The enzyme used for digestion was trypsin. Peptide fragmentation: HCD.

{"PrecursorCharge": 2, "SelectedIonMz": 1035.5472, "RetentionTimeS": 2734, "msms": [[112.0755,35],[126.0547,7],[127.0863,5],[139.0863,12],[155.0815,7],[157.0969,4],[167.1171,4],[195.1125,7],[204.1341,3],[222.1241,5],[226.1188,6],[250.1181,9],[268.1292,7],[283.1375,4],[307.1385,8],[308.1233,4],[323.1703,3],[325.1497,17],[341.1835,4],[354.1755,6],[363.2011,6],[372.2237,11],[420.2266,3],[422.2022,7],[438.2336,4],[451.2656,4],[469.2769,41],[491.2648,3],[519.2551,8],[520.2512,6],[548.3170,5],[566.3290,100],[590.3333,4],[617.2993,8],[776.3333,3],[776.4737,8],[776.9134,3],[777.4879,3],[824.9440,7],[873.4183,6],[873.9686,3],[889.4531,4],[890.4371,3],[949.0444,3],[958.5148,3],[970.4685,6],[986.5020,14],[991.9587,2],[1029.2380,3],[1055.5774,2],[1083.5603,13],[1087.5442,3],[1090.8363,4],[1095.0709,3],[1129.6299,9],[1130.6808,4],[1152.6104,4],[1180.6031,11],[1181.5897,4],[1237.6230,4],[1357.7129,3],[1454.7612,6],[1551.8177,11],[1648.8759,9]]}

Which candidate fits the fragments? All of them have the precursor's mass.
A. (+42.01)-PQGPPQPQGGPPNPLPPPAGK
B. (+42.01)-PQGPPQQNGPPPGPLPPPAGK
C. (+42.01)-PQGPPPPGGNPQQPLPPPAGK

Option C.

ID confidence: 0.90
Fragment ions: 204.13 is y2, 372.22 is y4, 469.28 is y5, 566.33 is y6, 776.47 is y8, 1129.63 is y11, 1357.71 is y14, 1454.76 is y15, 1551.82 is y16, 1648.88 is y17, 824.94 is y17(2+), 268.13 is b2, 325.15 is b3, 422.20 is b4, 519.26 is b5, 250.12 is b2-18, 307.14 is b3-18, 308.12 is b3-17, 112.08 is a1, 127.09 is internal GP-28, 155.08 is internal GP, 167.12 is internal PP-28, 195.11 is internal PP, 226.12 is internal PQ, 283.14 is internal QGP, 323.17 is internal PPAG, 354.18 is internal PQQ, 363.20 is internal PPPA, 420.23 is internal PPPAG, 520.25 is internal PPPGGN